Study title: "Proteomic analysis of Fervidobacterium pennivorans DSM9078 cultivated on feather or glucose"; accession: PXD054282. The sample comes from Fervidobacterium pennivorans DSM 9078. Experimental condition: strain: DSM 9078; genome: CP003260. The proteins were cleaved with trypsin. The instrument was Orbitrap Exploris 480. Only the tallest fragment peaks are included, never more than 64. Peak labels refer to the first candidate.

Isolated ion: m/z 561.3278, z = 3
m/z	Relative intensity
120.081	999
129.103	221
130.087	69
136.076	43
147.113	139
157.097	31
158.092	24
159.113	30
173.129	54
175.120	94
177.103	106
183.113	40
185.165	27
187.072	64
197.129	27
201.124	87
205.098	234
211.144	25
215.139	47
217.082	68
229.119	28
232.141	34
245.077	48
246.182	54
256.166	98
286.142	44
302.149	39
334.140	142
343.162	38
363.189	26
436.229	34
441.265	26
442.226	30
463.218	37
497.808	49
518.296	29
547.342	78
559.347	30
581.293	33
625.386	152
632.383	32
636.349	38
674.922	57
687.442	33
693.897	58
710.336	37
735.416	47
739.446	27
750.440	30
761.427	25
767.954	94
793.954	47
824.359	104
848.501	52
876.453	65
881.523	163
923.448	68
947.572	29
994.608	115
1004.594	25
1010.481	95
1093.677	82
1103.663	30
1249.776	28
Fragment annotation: immonium F 120.081; b2 205.098; y1-H2O 129.103; y8 881.523; y12++ 625.386; b3 334.140; y1 147.113; y9 994.608; a2 177.103; int. VGV 256.166; y15++ 767.954; int. EV-CO 201.124; y10 1093.677; y10++ 547.342; y1-NH3 130.087; int. GE 187.072; y13++ 674.922; y2 246.182; y9++ 497.808; int. GEV 286.142; int. GEVG 343.162; y6 687.442; int. VG 157.097; y5 559.347; y12 1249.776; int. EV 229.119; y14++ 739.446; y8++ 441.265
Match: FGEVGVVIGHKAEIVK
Est. probability: 99%
Could also be: none
Modified residues: none
Formula: C78H128N20O21
Theoretical neutral mass: 1680.9563 Da
Mass error: +3.1 ppm
Organism: Fervidobacterium pennivorans
Observed mass: 1680.962 Da
Order not shown by the fragments: G5-V6, G9-H10, A12-I14